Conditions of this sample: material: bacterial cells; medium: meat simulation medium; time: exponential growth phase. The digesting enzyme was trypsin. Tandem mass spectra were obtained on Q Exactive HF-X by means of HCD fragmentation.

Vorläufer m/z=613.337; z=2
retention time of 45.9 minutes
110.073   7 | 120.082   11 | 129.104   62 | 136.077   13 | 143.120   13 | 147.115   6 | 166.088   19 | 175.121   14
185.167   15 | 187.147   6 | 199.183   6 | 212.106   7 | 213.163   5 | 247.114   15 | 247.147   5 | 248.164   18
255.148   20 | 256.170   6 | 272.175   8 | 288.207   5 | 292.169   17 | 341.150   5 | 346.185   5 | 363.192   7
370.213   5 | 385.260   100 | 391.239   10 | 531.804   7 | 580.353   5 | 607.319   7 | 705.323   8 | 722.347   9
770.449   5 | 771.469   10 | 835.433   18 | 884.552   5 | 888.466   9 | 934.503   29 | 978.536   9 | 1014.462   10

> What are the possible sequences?
  YKVLDMIDTK [confident]

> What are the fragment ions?
129.104 -> y1-H2O | 136.077 -> imm Y | 147.115 -> y1 | 248.164 -> y2 | 292.169 -> b2 | 363.192 -> y3 | 391.239 -> b3 | 531.804 -> y9++ | 607.319 -> y5 | 705.323 -> y6-NH3 | 722.347 -> y6 | 835.433 -> y7 | 934.503 -> y8

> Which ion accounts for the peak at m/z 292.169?
The peak at m/z 292.169 comes from b2, that is, the first 2 residues (YK), charge 1+.

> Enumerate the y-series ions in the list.
y1, y2, y3, y5, y6, y7, y8 and y9.

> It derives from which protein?
Deoxyadenosine kinase / Deoxyguanosine kinase (C122C_1505, A0A9Q3SWU2, Leuconostoc gasicomitatum), residues 198 to 207.